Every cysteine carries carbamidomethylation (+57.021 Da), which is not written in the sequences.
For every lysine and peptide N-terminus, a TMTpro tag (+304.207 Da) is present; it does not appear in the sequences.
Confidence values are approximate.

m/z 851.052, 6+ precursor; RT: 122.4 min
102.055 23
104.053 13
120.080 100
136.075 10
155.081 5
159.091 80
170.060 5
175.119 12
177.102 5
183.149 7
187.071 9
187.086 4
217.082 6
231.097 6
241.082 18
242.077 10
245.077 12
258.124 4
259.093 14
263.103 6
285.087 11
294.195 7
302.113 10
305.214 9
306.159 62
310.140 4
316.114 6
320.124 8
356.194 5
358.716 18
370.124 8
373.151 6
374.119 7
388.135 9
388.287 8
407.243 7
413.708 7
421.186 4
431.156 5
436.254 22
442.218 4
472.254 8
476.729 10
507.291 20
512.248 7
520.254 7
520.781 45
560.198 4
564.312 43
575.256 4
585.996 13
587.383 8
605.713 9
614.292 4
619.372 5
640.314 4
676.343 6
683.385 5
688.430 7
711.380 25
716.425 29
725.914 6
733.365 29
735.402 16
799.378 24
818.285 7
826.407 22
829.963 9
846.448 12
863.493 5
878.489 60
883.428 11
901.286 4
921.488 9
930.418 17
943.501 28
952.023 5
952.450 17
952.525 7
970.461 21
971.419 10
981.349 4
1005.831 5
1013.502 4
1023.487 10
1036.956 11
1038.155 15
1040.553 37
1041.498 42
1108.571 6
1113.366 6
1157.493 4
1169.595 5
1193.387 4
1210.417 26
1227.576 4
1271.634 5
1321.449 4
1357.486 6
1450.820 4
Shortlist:
  MAGFDGSAWDEEEEEPPDHQY[Phospho]YNDFPGKEPPLGGVVDMR via the M+2 peak 50%
  MAGFDGSAWDEEEEEPPDHQYY[Phospho]NDFPGKEPPLGGVVDMR via the M+2 peak 45%
Neutral mass: 5100.268 Da (M+2 peak)
Identified fragments, taking the likeliest candidate: 175.119 y1, 306.159 y2, 421.186 y3, 520.254 y4, 676.343 y6, 733.365 y7, 846.448 y8, 943.501 y9, 472.254 y9²⁺, 1040.553 y10, 520.781 y10²⁺, 1169.595 y11, 829.963 y13²⁺, 878.489 y14²⁺, 585.996 y14³⁺, 952.023 y15²⁺, 1038.155 y24³⁺, 436.254 b1, 507.291 b2, 564.312 b3, 711.380 b4, 826.407 b5, 883.428 b6, 970.461 b7, 1041.498 b8, 1227.576 b9, 952.450 b7-H2O, 1023.487 b8-H2O, 683.385 a4, 1013.502 a8, 155.081 internal PG, 217.082 internal DE-CO, 231.097 internal EE-CO, 241.082 internal EE-H2O, 245.077 internal DE, 258.124 internal AW, 259.093 internal EE, 263.103 internal FD, 302.113 internal WD, 310.140 internal PPD, 320.124 internal GFD, 370.124 internal EEE-H2O, 373.151 internal AWD, 374.119 internal DEE, 388.135 internal EEE, 431.156 internal WDE, 560.198 internal WDEE, 575.256 internal PPDHQ, 587.383 internal PGK, 619.372 internal GKE, 716.425 internal PGKE, 818.285 internal PPDHQY[Phospho], 102.055 E immonium, 104.053 M immonium, 120.080 F immonium, 136.075 Y immonium, 159.091 W immonium, 305.214 intact tag, 952.525 y15²⁺ iso1

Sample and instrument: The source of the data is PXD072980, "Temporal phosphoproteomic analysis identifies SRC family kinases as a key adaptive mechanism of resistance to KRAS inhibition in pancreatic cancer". This one is from Homo sapiens. Recorded for this sample: strain: Panc 04.03; material: pancreatic cancer cells. Proteins were subjected to digestion with trypsin. Fragmentation was carried out by HCD, with Orbitrap Exploris 480 as the instrument.